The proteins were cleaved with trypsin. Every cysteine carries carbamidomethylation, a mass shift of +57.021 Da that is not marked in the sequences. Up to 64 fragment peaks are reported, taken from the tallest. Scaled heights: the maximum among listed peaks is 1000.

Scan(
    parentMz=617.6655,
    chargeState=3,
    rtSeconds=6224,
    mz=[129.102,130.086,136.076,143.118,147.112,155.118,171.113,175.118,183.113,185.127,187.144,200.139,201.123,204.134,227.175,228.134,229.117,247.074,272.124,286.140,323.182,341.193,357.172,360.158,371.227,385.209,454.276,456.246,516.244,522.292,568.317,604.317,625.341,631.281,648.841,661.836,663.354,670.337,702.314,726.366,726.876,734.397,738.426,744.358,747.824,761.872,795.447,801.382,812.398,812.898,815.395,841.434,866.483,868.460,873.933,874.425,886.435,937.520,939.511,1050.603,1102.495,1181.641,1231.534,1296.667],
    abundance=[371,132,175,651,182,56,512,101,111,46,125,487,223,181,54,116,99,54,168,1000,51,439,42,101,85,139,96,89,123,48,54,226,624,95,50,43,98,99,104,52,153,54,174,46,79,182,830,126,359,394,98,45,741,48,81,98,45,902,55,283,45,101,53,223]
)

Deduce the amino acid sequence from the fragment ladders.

From precursor m/z 617.6655 and charge 3+, the neutral mass comes to 1849.975 Da.

y series, C-terminal residue first, counted from water plus a proton (19.018):
y1 147.112: +128.094 = K
y2 204.134: +57.022 = G
y3 341.193: +137.059 = H
y4 454.276: +113.083 = L/I
y5 568.317: +114.041 = N
y6 625.341: +57.024 = G
y7 738.426: +113.085 = L/I
y8 795.447: +57.021 = G
y9 866.483: +71.036 = A
y10 937.520: +71.037 = A
y11 1050.603: +113.083 = L/I
y12 1181.641: +131.038 = M
y13 1296.667: +115.026 = D
Last y ion to whole peptide (MH+): 554.31 = unidentified residues

b series, N-terminal residue first, counted from a proton (1.007):
b2 171.113: +170.106 = tentatively A + V, or G + L/I, order unknown
b3 286.140: +115.027 = D
b5 456.246: +170.106 = tentatively A + V, or G + L/I, order unknown
b7 670.337: +214.091 = tentatively D + V, order unknown
b8 801.382: +131.045 = M

Across the two ladders, b 456.246 to the complement of y 1296.667: 99.08 = V

Result: <gap 170.106>D<gap 170.106>VDMLAAGLGNLHGK, incomplete where a mass is shown. Leu and Ile weigh the same, so both are written L.

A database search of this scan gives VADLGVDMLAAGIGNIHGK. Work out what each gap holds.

VA accounts for the 170.106 gap (calc. 170.106).
LG accounts for the 170.106 gap (calc. 170.106).
Whole peptide: calculated 1849.972 Da, measured 1849.975.

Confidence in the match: 0.99
Ions assigned:
mz,ion
129.102,y(1)-H2O+
130.086,y(1)-NH3+
143.118,a(2)+
147.112,y(1)+
171.113,b(2)+
185.127,internal-LA
200.139,internal-NI-CO
201.123,internal-DL-CO
204.134,y(2)+
228.134,internal-NI
229.117,internal-DL
247.074,internal-DM
272.124,internal-GVD
286.140,b(3)+
323.182,y(3)-H2O+
341.193,y(3)+
360.158,internal-DML
385.209,internal-DLGV
454.276,y(4)+
456.246,b(5)+
568.317,y(5)+
625.341,y(6)+
648.841,y(13)++
670.337,b(7)+
726.876,y(15)++
738.426,y(7)+
795.447,y(8)+
801.382,b(8)+
866.483,y(9)+
937.520,y(10)+
1050.603,y(11)+
1181.641,y(12)+
1296.667,y(13)+